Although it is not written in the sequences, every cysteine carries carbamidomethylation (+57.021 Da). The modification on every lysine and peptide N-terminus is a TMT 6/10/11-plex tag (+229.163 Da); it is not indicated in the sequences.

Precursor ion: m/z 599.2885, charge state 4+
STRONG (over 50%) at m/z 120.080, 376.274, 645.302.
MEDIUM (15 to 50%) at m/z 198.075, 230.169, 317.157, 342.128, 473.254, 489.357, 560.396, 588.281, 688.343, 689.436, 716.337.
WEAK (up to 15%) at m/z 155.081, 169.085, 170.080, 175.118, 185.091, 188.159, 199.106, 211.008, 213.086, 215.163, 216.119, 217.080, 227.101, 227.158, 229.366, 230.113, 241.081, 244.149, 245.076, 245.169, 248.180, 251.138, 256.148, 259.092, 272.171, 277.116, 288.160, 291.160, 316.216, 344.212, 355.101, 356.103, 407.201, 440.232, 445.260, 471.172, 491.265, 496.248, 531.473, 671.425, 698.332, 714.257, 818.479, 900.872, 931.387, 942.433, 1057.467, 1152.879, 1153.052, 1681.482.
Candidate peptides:
* NEN[Deamidated]GAPEDEENFEEAIK | 99%
Precursor mass error: -1.1 ppm
Intensity explained: 72%
Bonds covered: 12 of 16
Organism: Homo sapiens
Order taken from the database: P6-E7, E9-F12
Interpreted peaks: 120.08 (Imm-F), 199.11 (int PE-CO), 217.08 (int EN[Deamidated]-CO), 227.10 (int PE), 230.17 (whole tag), 241.08 (int EE-H2O), 245.08 (int EN[Deamidated]), 259.09 (int EE), 277.12 (int FE), 316.22 (a1), 342.13 (int PED), 344.21 (b1), 376.27 (y1), 445.26 (a2), 471.17 (int PEDE), 473.25 (b2), 489.36 (y2), 560.40 (y3), 588.28 (b3), 645.30 (b4), 671.43 (y4-H2O), 688.34 (a5), 689.44 (y4), 698.33 (b5-H2O), 714.26 (int PEDEEN), 716.34 (b5), 818.48 (y5), 942.43 (b7), 1057.47 (b8)

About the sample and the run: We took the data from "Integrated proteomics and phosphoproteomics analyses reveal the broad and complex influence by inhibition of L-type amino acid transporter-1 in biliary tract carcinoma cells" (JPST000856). organism=Homo sapiens. Sample details: strain: KKU-100; material: biliary tract cancer cells; extract: whole proteome. Cleaved with trypsin. The experiment used Q Exactive as its mass spectrometer.